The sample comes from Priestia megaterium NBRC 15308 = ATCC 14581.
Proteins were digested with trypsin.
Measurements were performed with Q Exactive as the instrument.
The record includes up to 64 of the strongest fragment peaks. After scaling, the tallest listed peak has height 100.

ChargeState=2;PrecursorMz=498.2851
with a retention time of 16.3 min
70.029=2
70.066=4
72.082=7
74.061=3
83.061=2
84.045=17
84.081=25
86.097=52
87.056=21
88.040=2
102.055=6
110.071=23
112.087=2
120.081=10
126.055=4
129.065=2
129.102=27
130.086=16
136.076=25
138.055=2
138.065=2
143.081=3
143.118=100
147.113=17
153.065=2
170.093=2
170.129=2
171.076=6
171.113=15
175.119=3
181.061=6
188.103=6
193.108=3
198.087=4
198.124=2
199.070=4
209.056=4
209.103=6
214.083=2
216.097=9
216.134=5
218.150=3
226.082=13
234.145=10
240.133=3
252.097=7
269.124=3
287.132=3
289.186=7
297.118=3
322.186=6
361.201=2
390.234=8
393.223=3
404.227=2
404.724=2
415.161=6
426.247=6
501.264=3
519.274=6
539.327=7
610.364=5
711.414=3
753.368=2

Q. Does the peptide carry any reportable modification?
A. No, nothing to report.

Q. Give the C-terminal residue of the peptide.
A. Residue: lysine (K).

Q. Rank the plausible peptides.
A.
* GLNTALHAAK: firm

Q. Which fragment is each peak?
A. Imm-T = 74.061, Imm-K-NH3 = 84.081, Imm-L/I = 86.097, Imm-N = 87.056, Imm-H = 110.071, y1-H2O = 129.102, y1-NH3 = 130.086, int AA = 143.081, a2 = 143.118, y1 = 147.113, b2 = 171.113, int NT-CO = 188.103, int NT-H2O = 198.087, int HA = 209.103, int NT = 216.097, y2 = 218.150, int NTA-H2O = 269.124, int NTA = 287.132, y3 = 289.186, int ALH = 322.186, int ALHA = 393.223, y8-H2O++ = 404.227, y4 = 426.247, y5 = 539.327, y6 = 610.364, y7 = 711.414

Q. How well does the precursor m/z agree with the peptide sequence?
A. Taking 498.2853 as the calculated m/z, the error equals -0.3 ppm.

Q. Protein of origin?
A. Tryptophan synthase beta chain (trpB, A0A0B6AVS4), residues 265 to 274.

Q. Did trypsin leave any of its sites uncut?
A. None were missed.

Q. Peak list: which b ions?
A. b2.